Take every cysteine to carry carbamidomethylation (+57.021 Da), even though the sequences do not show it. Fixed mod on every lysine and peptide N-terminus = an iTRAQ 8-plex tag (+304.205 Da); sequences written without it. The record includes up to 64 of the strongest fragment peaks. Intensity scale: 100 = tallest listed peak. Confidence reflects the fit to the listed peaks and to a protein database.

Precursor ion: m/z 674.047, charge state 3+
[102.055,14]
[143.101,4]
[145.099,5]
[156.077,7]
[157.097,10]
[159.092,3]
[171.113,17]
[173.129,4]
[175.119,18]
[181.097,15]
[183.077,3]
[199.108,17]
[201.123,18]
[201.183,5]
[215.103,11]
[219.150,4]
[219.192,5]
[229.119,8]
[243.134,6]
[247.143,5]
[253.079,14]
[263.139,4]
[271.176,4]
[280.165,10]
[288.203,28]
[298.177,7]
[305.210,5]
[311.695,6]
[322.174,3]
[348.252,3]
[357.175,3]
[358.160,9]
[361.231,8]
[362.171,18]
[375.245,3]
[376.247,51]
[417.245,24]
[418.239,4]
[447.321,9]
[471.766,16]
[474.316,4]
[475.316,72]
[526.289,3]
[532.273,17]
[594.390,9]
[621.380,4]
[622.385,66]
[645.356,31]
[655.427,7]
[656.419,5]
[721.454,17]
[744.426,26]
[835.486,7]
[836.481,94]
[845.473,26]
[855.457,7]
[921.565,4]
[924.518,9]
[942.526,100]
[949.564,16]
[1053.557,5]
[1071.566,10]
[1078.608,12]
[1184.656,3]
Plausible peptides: {"AVFVDLEPTVIDEIR": "99%"}
Monoisotopic mass: 2019.1195 Da | Cleavages seen: 14 of 14 | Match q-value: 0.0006 | Precursor neutral mass: 2019.119 Da | Residues the ladder does not order: none
Fragment matches: 102.055 = E immonium, 171.113 = int(PT-CO), 173.129 = int(TV-CO), 175.119 = y(1), 181.097 = int(PT-H2O), 199.108 = int(PT), 201.123 = int(TV), 215.103 = int(VD), 219.150 = int(VF-CO), 229.119 = int(DL), 243.134 = int(LE), 247.143 = int(VF), 271.176 = y(2)-NH3, 280.165 = int(PTV-H2O), 288.203 = y(2), 298.177 = int(PTV), 305.210 = tag ion, 348.252 = a(1), 358.160 = int(DLE), 362.171 = int(FVD), 376.247 = b(1), 417.245 = y(3), 447.321 = a(2), 471.766 = y(8)^2, 475.316 = b(2), 526.289 = int(PTVID), 532.273 = y(4), 594.390 = a(3), 622.385 = b(3), 645.356 = y(5), 721.454 = b(4), 744.426 = y(6), 836.481 = b(5), 845.473 = y(7), 921.565 = a(6), 924.518 = y(8)-H2O, 942.526 = y(8), 949.564 = b(6), 1053.557 = y(9)-H2O, 1071.566 = y(9), 1078.608 = b(7), 1184.656 = y(10)

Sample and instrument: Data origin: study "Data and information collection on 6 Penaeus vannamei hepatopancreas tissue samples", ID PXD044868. Derived from Penaeus vannamei. Experimental condition: material: hepatopancreas; treatment: white spot syndrome virus infection; time: 12 h post infection. The proteins had been digested by trypsin. Measured on Q Exactive HF.